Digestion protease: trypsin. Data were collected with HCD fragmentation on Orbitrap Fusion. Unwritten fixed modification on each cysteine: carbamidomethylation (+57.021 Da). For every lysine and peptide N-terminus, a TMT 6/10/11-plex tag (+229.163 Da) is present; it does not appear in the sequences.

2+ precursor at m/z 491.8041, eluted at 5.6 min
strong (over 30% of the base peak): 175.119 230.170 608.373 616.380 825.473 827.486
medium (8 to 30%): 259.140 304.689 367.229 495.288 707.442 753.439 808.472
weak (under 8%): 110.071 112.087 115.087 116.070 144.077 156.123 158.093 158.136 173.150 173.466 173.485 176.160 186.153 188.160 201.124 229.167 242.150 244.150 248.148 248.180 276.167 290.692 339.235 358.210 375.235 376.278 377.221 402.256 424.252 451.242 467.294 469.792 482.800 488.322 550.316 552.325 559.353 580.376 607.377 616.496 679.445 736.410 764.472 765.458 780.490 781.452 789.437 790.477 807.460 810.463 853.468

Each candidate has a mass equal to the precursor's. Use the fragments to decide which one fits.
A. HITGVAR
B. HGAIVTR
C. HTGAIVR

B fits best.

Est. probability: 99%
Peak annotations:
ion	m/z
b4	608.373
y6	616.380
cleaved tag	230.170
y1	175.119
b3	495.288
b5	707.442
y2-NH3	259.140
b1	367.229
b4²⁺	304.689
a1	339.235
precursor-H2O²⁺	482.800
y1-NH3	158.093
b6-H2O	790.477
a4	580.376
y5	559.353
y3-NH3	358.210
a3	467.294
b2	424.252
y2	276.167
a5	679.445
y3	375.235
R-NH3 immonium	112.087
H immonium	110.071
int VT	201.124
int GAI	242.150
y4	488.322